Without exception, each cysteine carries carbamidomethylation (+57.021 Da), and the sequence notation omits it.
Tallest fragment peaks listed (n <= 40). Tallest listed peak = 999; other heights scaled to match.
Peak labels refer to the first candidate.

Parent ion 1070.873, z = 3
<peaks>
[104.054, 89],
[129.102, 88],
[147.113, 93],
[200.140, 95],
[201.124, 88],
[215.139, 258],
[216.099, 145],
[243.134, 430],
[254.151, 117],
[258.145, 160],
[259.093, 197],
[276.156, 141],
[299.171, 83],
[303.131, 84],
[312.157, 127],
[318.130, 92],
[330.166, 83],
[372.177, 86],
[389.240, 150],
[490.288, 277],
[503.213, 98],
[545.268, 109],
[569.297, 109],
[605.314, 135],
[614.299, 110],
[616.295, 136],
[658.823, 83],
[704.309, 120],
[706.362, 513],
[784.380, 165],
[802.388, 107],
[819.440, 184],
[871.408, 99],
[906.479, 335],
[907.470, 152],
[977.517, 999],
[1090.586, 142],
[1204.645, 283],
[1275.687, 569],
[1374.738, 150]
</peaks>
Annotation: 977.52 -> y9, 1275.69 -> y12, 706.36 -> y6, 243.13 -> b2, 906.48 -> y8, 1204.65 -> y11, 490.29 -> y4, 215.14 -> a2, 259.09 -> internal EE, 819.44 -> y7, 784.38 -> b8-H2O, 258.15 -> y2-H2O, 389.24 -> y3, 1374.74 -> y13, 216.10 -> internal SQ, 276.16 -> y2, 616.30 -> b6, 605.31 -> y5, 312.16 -> b3-H2O, 802.39 -> b8, 147.11 -> y1, 318.13 -> internal TDT, 104.05 -> immonium M, 201.12 -> internal SI, 129.10 -> y1-H2O, 372.18 -> internal IEE, 303.13 -> internal SQS, 330.17 -> b3, 299.17 -> internal ANI
Plausible peptides:
1. IESQSASVSISSSAIEEMVANIASITDTLEK (99%)
Mods: none; Source protein: Methyl-accepting chemotaxis protein (HMPREF9195_00082, A0AA87NUZ2); Position in protein: 435-465; Residues the ladder does not order: I1-E2, Q4-A6, S7-V8, S9-M18, N21-I22

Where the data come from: Experimental condition: material: cell pellet. The protease here was trypsin. These spectra were measured on Q Exactive.